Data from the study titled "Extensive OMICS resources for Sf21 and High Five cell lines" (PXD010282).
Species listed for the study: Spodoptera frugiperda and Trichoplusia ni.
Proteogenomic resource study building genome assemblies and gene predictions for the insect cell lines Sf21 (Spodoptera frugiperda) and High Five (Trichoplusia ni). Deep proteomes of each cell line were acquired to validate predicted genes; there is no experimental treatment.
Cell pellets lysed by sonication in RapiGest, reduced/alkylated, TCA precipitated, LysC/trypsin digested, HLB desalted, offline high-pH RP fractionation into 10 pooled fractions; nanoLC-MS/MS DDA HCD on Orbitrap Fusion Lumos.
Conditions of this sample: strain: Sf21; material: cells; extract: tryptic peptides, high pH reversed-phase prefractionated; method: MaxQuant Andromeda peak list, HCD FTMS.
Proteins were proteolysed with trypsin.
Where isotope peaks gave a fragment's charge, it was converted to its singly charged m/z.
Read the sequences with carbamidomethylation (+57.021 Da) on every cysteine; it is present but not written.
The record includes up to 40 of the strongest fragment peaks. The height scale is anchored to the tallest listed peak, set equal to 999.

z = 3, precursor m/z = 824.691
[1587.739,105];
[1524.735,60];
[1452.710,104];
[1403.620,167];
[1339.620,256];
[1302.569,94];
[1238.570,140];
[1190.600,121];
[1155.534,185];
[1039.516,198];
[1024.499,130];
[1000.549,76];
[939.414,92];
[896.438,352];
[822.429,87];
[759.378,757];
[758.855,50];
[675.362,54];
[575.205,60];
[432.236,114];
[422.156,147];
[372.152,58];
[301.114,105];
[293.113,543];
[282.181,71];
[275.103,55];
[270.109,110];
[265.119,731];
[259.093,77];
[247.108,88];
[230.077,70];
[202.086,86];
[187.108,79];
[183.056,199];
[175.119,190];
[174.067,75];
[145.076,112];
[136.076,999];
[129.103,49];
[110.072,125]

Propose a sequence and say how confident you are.
YEEYDNAALTM[Oxidation]MQHPTEAWR 95%

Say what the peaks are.
y1 = 175.119, y3 = 432.236, y6 = 759.378, y7 = 896.438, y8 = 1024.499, y9 = 1155.534, y10 = 1302.569, y11 = 1403.620, y12++ = 758.855, y13 = 1587.739, b2 = 293.113, b3 = 422.156, y10-CH4SO = 1238.570, y11-CH4SO = 1339.620, y12-CH4SO = 1452.710, b2-H2O = 275.103, a2 = 265.119, internal DN = 230.077, internal EE = 259.093, internal DNA = 301.114, internal DNAA = 372.152, immonium H = 110.072, immonium Y = 136.076